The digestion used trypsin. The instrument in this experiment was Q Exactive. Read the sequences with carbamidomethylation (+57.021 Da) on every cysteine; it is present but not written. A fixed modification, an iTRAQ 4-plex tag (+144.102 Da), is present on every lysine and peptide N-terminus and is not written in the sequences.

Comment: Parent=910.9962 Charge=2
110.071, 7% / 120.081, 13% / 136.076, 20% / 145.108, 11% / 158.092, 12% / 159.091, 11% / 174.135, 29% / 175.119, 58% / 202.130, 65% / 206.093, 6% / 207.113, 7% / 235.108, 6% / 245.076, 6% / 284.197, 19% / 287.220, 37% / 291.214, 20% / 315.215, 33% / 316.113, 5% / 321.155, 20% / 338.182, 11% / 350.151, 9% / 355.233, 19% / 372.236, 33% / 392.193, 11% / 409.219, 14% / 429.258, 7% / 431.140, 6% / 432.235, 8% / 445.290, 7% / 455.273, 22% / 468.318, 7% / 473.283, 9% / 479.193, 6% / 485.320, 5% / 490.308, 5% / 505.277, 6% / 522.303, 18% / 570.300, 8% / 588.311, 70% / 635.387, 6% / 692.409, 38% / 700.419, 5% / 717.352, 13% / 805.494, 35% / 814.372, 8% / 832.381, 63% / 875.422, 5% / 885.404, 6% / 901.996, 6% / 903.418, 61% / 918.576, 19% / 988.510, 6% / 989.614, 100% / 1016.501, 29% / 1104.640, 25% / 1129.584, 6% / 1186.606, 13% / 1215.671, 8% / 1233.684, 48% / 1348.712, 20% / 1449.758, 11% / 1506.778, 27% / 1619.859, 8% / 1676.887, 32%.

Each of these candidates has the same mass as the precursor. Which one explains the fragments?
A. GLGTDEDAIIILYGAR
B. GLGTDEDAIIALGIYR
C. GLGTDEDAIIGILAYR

Choice C (GLGTDEDAIIGILAYR). Matched b and y ions per candidate: 21 for A, 22 for B and 26 for C.

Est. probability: 0.99
Annotation: 989.614 -> y9, 588.311 -> b5, 202.130 -> b1, 832.381 -> b7, 903.418 -> b8, 175.119 -> y1, 1233.684 -> y11, 692.409 -> y6, 287.220 -> a2, 805.494 -> y7, 372.236 -> b3, 315.215 -> b2, 174.135 -> a1, 1016.501 -> b9, 1506.778 -> y14, 1104.640 -> y10, 455.273 -> b4-H2O, 321.155 -> y2-NH3, 136.076 -> imm(Y), 1348.712 -> y12, 918.576 -> y8, 284.197 -> internal IIG, 355.233 -> internal AIIG, 522.303 -> y4, 409.219 -> y3, 717.352 -> b6, 1186.606 -> b11, 158.092 -> y1-NH3, 145.108 -> cleaved tag, 338.182 -> y2, 392.193 -> y3-NH3, 1449.758 -> y13, 473.283 -> b4, 1215.671 -> y11-H2O, 814.372 -> b7-H2O, 570.300 -> b5-H2O, 1619.859 -> y15, 207.113 -> internal AY-CO, 445.290 -> a4, 1129.584 -> b10, 635.387 -> y5, 988.510 -> a9, 431.140 -> internal DEDA, 885.404 -> b8-H2O, 245.076 -> internal DE, 505.277 -> y4-NH3, 235.108 -> internal AY, 901.996 -> parent-H2O 2+, 316.113 -> internal EDA, 875.422 -> a8